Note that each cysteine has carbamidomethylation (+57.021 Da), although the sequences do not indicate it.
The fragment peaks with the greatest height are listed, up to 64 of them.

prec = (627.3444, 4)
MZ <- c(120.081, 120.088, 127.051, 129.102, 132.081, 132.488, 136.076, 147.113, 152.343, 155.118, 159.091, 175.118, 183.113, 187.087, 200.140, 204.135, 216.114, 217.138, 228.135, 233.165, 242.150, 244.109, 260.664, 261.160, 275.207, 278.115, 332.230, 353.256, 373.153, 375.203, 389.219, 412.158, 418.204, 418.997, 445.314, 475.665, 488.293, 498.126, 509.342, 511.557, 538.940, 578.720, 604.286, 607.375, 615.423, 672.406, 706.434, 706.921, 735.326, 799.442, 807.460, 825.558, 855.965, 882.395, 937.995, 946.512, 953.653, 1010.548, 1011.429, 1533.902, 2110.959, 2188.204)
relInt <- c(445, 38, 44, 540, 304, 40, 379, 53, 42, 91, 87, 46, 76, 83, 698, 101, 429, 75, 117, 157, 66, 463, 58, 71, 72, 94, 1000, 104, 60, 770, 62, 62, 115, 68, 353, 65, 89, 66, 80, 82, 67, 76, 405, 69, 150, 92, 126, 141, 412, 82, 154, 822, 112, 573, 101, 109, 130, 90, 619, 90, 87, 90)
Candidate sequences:
* NLFLQYNSDNNMVKPLGLLGKK, probability 99%
Modifications: none
Elemental formula: C113H184N30O32S
Cleavages seen: 12 of 21
Protein match: Retinoic acid early transcript 1E (RAET1E, Q8TD07)
Organism: Homo sapiens
Neutral mass: 2505.348 Da
Annotation: imm(F) 120.081 | y1-H2O 129.102 | imm(Y) 136.076 | y1 147.113 | a2 200.140 | b2 228.135 | LF-CO internal 233.165 | LQ internal 242.150 | LF internal 261.160 | y2 275.207 | YN internal 278.115 | y3 332.230 | b3 375.203 | FLQ internal 389.219 | y4 445.314 | b4 488.293 | y6 615.423 | y13(2+) 706.434 | y15(2+) 807.460 | y8 825.558 | y16-NH3(2+) 855.965 | y9 953.653

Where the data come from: Species of origin: Homo sapiens. Proteins were subjected to digestion with trypsin. Fragmented using HCD.